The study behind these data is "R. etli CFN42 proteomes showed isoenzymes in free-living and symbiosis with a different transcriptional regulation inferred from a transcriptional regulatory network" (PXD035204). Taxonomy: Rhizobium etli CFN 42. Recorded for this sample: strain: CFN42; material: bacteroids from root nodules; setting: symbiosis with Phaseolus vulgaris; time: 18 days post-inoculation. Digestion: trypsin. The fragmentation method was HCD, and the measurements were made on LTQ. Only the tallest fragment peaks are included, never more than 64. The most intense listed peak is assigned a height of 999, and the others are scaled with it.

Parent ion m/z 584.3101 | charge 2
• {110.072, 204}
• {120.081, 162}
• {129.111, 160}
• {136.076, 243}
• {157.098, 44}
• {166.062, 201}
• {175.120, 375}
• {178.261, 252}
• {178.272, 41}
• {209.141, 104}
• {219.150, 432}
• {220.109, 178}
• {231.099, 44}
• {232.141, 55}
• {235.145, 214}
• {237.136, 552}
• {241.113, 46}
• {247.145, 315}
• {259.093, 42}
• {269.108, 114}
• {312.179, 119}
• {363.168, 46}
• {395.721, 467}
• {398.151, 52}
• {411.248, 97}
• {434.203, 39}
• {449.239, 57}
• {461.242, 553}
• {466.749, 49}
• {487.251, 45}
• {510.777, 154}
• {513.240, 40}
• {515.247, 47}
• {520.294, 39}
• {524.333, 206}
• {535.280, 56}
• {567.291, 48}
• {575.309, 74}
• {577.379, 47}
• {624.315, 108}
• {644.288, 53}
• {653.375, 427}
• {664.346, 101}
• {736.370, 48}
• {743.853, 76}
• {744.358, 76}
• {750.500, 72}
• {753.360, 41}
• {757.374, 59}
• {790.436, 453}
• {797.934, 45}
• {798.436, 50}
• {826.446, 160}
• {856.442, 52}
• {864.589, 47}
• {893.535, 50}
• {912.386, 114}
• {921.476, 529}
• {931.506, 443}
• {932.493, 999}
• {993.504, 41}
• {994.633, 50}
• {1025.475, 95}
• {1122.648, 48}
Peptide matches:
  FVMHELVHR	secure
Mods: none
Chemical formula: C53H82N16O12S
Calculated monoisotopic mass: 1166.6019 Da
Error: +3.2 ppm
Explained intensity: 56%
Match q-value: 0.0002
Species: Rhizobium etli
Order not shown by the fragments: none
Fragment matches: [(110.07, "imm H"), (120.08, "imm F"), (175.12, "y1"), (209.14, "VH-CO internal"), (219.15, "a2"), (237.14, "VH internal"), (241.11, "MH-CO internal"), (247.15, "b2"), (269.11, "MH internal"), (312.18, "y2"), (395.72, "y6++"), (398.15, "MHE internal"), (411.25, "y3"), (461.24, "y7++"), (487.25, "a4"), (510.78, "y8++"), (515.25, "b4"), (524.33, "y4"), (575.31, "prec-H2O++"), (644.29, "b5"), (653.38, "y5"), (757.37, "b6"), (790.44, "y6"), (856.44, "b7"), (921.48, "y7"), (993.50, "b8")]